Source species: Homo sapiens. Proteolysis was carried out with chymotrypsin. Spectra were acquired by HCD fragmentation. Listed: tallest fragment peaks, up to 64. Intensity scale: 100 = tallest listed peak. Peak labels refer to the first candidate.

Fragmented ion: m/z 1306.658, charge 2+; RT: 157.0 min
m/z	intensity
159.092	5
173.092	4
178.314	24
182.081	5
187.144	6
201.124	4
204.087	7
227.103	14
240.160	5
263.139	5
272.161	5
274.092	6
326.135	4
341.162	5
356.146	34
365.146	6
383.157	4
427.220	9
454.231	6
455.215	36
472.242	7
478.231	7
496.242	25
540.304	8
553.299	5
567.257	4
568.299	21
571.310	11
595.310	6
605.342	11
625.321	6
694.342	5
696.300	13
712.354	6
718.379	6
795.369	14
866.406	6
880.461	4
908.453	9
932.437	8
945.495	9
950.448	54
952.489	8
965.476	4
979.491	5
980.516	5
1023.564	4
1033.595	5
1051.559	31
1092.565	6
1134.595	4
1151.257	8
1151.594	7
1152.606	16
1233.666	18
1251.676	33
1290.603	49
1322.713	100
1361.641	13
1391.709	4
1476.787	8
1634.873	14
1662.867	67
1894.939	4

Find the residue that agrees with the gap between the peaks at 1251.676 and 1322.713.
The match is alanine (A): gap 71.037, residue mass 71.037.

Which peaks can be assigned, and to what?
y1 = 182.081, y3 = 326.135, y4 = 383.157, y5 = 496.242, y6 = 595.310, y9 = 950.448, y12 = 1290.603, y13 = 1361.641, y18 = 1894.939, b2 = 173.092, b3 = 272.161, b5 = 472.242, b6 = 571.310, b7 = 718.379, b9 = 952.489, b10 = 1051.559, b11 = 1152.606, b12 = 1251.676, b13 = 1322.713, b15 = 1476.787, b16 = 1662.867, b17^2+ = 880.461, y4-H2O = 365.146, y5-H2O = 478.231, y9-H2O = 932.437, b5-H2O = 454.231, b6-H2O = 553.299, b11-H2O = 1134.595, b12-H2O = 1233.666, a10 = 1023.564, a16 = 1634.873, internal VT = 201.124, internal PE = 227.103, internal PGW = 341.162, internal PEE = 356.146, internal PEEV = 455.215, internal PGWPE = 567.257, internal PEEVL = 568.299, internal PHVTVA = 605.342, internal PEEVLG = 625.321, internal PGWPEE = 696.300, imm W = 159.092

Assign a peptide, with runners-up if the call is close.
TAVAEVFPHVTVAPGWPEEVLGSGY
Conf.: 99%

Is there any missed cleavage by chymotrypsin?
The number of missed sites is 1: after L21.

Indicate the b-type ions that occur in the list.
b2, b3, b5, b6, b7, b9, b10, b11, b12, b13, b15, b16 and b17.